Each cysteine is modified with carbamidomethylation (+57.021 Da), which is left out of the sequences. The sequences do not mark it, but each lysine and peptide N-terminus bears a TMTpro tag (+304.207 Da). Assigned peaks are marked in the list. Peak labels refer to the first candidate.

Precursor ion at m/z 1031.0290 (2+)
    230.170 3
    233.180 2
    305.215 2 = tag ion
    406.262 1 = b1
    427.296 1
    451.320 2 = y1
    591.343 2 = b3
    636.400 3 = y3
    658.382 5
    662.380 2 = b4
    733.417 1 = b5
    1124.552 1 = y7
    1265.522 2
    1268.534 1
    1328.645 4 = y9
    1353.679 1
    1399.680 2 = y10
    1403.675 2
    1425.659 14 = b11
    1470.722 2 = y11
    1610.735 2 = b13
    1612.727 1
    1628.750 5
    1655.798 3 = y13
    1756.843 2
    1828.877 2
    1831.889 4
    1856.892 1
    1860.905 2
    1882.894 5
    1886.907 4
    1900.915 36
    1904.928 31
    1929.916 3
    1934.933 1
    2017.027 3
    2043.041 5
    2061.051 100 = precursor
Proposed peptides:
1) TGQAAGFSYTDANK, carrying a sodium ion in place of a proton (+21.982 Da) at an undetermined site (prob. 90%)
Measured neutral mass: 2060.043 Da

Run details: The sample is from Rattus norvegicus. Recorded for this sample: material: hippocampus; time: young adult (8 weeks old at start); tmt mix: ethanol gavage and water gavage rats; fraction: 2. Digestion enzyme: trypsin. Source instrument: Q Exactive HF.